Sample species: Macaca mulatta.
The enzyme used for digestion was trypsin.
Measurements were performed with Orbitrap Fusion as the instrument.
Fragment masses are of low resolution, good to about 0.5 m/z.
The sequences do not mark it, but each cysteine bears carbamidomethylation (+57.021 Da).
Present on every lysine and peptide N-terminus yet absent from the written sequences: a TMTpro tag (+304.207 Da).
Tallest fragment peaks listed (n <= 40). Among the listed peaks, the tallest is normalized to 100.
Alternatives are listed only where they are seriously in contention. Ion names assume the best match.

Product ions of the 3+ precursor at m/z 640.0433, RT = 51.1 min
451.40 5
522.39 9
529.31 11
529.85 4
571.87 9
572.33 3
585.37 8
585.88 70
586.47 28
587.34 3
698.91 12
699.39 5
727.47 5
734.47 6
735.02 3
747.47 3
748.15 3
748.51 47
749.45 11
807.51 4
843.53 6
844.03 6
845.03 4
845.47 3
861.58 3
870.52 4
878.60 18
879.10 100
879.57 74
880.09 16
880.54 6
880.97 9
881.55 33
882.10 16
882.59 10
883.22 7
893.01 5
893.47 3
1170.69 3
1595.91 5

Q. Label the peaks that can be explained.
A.
451.40,y1 +K
522.39,y2 +A
748.51,y4 +PE
861.58,y5 +L
727.47,y7(2+) +CK
529.31,b3(2+) +CCK
1170.69,b4 +L
585.88,b4(2+)
698.91,b6(2+) +PE
734.47,b7(2+) +A
843.53,y5-H2O
749.45,y4 M+1

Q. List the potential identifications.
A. CCKLPEAK
Chance of being right: 0.99
Competing matches: none found

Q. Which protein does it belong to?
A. Albumin (ALB, Q28522), residues 453 to 460; number of other genes with the same peptide: 1.

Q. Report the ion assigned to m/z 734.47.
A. The ion b7(2+) gives the peak at m/z 734.47; it corresponds to the first 7 residues (CCKLPEA), charge 2+.

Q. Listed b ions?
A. b3, b4, b6 and b7.